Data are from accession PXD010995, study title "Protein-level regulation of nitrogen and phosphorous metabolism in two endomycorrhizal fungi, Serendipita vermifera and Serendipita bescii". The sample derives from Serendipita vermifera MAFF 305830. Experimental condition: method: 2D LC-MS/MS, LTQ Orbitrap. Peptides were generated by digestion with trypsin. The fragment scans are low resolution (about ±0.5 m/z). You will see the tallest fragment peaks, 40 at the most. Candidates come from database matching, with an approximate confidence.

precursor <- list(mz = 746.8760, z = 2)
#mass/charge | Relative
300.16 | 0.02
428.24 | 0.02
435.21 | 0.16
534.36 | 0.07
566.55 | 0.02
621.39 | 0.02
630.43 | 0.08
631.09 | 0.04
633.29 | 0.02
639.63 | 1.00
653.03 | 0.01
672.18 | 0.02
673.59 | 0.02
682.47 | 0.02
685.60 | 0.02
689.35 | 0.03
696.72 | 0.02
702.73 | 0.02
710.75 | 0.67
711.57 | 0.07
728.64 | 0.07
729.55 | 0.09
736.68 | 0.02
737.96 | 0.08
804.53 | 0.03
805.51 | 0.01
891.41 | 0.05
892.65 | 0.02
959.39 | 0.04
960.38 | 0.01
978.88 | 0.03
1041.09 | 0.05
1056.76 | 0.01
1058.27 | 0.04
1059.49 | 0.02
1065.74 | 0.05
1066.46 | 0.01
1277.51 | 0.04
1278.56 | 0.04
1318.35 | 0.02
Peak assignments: {"y(3)+": 435.21, "y(4)+": 534.36, "y(12)-H2O++": 630.43, "y(12)++": 639.63, "b(7)+": 689.35, "y(6)-H2O+": 729.55, "precursor-H2O++": 737.96, "y(7)+": 804.53, "y(7)+ isotope": 805.51, "y(8)+": 891.41, "b(10)+": 959.39, "b(10)+ isotope": 960.38, "b(11)+": 1058.27, "y(10)+": 1065.74, "y(12)+": 1277.51, "y(12)+ isotope": 1278.56}
Likeliest peptide: TNPDSSSGNVVFLR
Match confidence: 99%
Close rivals: none found
Modifications: none; Molecular formula: C63H101N19O23; Theoretical neutral mass: 1491.7318 Da; Cleavages seen: 6 of 13; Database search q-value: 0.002; Order not fixed by the main ion series: T1-N2, P3-D4, G8-V10, F12-R14